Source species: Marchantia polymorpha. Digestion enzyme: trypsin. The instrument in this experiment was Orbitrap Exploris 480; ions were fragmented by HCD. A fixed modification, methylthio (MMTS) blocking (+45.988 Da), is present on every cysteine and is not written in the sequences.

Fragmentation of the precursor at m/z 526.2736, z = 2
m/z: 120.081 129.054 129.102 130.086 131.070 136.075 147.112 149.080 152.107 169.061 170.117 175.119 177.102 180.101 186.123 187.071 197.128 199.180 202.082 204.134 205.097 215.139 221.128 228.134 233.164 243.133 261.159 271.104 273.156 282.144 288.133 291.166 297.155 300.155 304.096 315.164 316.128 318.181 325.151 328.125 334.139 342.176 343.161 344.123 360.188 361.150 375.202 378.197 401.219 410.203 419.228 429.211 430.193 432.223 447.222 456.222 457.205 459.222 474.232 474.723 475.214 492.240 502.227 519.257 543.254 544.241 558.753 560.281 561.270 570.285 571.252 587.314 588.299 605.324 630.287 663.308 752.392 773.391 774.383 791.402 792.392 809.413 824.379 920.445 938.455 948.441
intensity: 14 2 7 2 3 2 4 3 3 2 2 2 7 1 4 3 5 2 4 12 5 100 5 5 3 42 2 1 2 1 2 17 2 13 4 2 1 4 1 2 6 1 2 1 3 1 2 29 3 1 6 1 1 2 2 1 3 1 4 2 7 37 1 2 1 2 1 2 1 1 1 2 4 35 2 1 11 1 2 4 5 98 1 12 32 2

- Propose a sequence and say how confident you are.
  1. LEGFLNSSGK	very high, 99%

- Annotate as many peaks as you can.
  215.139 -> a2 | 809.413 -> y8 | 243.133 -> b2 | 492.240 -> y5 | 605.324 -> y6 | 938.455 -> y9 | 378.197 -> y4 | 291.166 -> y3 | 120.081 -> imm F | 300.155 -> b3 | 204.134 -> y2 | 920.445 -> y9-18 | 752.392 -> y7 | 475.214 -> y5-17 | 129.102 -> y1-18 | 177.102 -> internal GF-28 | 334.139 -> internal EGF | 419.228 -> a4 | 205.097 -> internal GF | 792.392 -> y8-17 | 228.134 -> internal LN | 147.112 -> y1 | 318.181 -> internal GFL | 474.232 -> y5-18 | 791.402 -> y8-18 | 202.082 -> internal NS | 186.123 -> y2-18 | 588.299 -> y6-17 | 360.188 -> y4-18 | 187.071 -> internal EG | 233.164 -> internal FL-28 | 587.314 -> y6-18 | 315.164 -> internal LNS | 447.222 -> b4 | 130.086 -> y1-17 | 273.156 -> y3-18 | 432.223 -> internal GFLN | 375.202 -> internal FLN | 261.159 -> internal FL | 297.155 -> internal LNS-18 | 169.061 -> internal EG-18 | 316.128 -> internal EGF-18 | 429.211 -> b4-18 | 282.144 -> b3-18

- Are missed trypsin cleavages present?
  None present.